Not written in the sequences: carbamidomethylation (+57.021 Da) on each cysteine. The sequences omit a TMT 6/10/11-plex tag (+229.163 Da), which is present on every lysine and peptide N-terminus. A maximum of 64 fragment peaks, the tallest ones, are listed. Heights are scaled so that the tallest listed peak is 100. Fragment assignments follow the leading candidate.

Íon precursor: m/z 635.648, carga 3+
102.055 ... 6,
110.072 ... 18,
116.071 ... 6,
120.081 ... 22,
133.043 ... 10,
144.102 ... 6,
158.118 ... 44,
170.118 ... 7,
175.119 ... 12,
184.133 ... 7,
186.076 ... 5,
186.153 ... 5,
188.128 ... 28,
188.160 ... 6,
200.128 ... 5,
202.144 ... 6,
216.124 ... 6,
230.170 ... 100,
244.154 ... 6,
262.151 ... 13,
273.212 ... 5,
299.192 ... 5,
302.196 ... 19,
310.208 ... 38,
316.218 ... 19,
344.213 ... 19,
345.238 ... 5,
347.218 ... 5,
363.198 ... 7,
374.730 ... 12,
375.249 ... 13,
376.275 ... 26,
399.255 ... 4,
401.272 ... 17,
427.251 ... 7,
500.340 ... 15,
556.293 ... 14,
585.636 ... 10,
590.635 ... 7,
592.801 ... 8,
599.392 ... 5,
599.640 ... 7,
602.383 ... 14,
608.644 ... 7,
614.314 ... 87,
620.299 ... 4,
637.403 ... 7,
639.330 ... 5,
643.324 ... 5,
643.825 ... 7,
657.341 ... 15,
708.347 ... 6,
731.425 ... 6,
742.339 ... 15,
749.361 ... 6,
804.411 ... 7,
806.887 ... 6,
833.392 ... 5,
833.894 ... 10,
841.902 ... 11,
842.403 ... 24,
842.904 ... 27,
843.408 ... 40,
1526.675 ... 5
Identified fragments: 376.28: y1 +K, 310.21: y3^2 +SR, 374.73: y4^2 +E, 592.80: y7^2 +FCE, 643.32: y8^2 +T, 344.21: b1 +N, 602.38: y3-NH3, 731.43: y4-NH3, 427.25: b2-CH4SO, 556.29: b3-CH4SO, 657.34: b4-CH4SO, 804.41: b5-CH4SO, 316.22: a1, 614.31: prec-CH4SO^3, 102.06: immonium E, 120.08: immonium F, 133.04: immonium C(cam), 230.17: intact tag, 643.83: y8^2 13C
Matches:
1. NM(ox)ETFCEESRK (confidence 99%)
Chemical formula: C73[13C]8H131N19[15N]2O27S2 | Matched intensity: 47% | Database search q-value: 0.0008 | Source protein: Leucine--tRNA ligase, cytoplasmic (Lars1, Q8BMJ2) | Position in protein: 551-561 | Taxon: Mus musculus | Neutral mass: 1903.922 Da

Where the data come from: Biological source: Mus musculus. Sample details: strain: C57BL/6 background; material: tibialis anterior muscle; health: mixed: healthy and Duchenne muscular dystrophy models; time: 16 weeks of age; multiplexed genotypes: wild type, mdx, mdx52 (3 mice each); fraction: IEF fraction 69. Protease used: trypsin. MS2 spectra: HCD, acquired on Q Exactive.